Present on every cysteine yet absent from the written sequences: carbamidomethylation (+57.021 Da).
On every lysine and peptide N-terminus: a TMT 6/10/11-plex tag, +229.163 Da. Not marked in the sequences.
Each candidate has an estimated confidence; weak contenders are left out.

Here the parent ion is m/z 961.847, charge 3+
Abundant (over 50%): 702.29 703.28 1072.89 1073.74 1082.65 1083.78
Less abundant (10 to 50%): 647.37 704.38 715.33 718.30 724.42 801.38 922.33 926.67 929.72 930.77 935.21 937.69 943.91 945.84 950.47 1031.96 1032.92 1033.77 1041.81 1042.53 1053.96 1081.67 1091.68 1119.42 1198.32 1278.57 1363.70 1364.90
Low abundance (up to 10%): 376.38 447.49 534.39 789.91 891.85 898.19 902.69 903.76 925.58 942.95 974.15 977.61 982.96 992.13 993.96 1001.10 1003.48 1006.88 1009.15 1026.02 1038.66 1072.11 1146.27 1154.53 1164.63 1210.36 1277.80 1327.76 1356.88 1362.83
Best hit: VCSAAPPSVLNETGFSLTVPASAK, carrying a sodium ion in place of a proton (+21.982 Da) at an undetermined site, probability 90%
Taxon: Mus musculus
Peak assignments: y1 = 376.38; y2 = 447.49; y3 = 534.39; y5 = 702.29; y6 = 801.38; y7 = 902.69; y16^2 = 942.95; y19^2 = 1083.78; y20^2 = 1119.42; y21^2 = 1154.53; y22^2 = 1198.32; y23^2 = 1278.57; b4 = 647.37; b5 = 718.30; b15^2 = 891.85; b16^2 = 935.21; b19^2 = 1091.68; y17-H2O^2 = 977.61; b19-H2O^2 = 1082.65; b22-H2O^2 = 1210.36

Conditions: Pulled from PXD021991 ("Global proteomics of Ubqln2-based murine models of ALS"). The study's record names Homo sapiens and Mus musculus. The study asks how loss or mutation of the proteasome shuttle UBQLN2, linked to familial ALS/FTD, changes the proteome of mouse neural tissue. This dataset is one TMT10-plex of hippocampus from Ubqln2 knockout and wild-type littermate male mice. It was split into 12 high-pH reversed-phase fractions, each analysed by SPS-MS3. Experimental condition: material: hippocampus; tmt channels: Ubqln2 knockout and wild type littermates mixed; method: TMT10-plex SPS-MS3, Orbitrap Fusion; fraction: 1. The protein sample was treated with trypsin for digestion. The spectra were recorded with CID fragmentation. Fragment m/z values are accurate only to about 0.5.